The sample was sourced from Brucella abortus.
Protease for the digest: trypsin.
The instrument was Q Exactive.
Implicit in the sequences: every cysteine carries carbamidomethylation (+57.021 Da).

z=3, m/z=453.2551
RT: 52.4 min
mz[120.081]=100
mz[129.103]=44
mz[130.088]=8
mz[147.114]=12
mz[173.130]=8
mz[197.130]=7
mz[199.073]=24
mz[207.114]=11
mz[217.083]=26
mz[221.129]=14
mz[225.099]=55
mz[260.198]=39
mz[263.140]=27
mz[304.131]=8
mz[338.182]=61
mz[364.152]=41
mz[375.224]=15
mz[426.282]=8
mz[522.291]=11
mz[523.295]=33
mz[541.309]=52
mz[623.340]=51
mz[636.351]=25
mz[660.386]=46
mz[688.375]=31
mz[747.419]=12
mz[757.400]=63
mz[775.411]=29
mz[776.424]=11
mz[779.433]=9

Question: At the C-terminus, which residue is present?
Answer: The residue is lysine (K).

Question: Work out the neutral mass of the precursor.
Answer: 1356.743 Da [(m/z − 1.00728) × 3].

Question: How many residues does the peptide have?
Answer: It contains 12 residues.

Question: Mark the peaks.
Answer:
- 147.11: y1
- 260.20: y2
- 375.22: y3
- 522.29: y4
- 623.34: y5
- 779.43: y7
- 225.10: b2
- 338.18: b3
- 636.35: b6
- 129.10: y1-H2O
- 130.09: y1-NH3
- 364.15: internal TFD
- 120.08: immonium F

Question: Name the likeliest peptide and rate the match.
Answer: SHILQGVTFDLK [0.99]

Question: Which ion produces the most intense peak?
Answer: The annotation at m/z 120.081 is immonium F, which stands for the immonium ion of phenylalanine.

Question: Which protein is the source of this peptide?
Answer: Branched-chain amino acid ABC transporter, ATP-binding protein (BruAb2_0028, Q57A54), residues 19 to 30.

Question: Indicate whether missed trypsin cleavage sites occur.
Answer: No.

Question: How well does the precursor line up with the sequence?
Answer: We calculate m/z 453.2540, so the error is +2.4 ppm.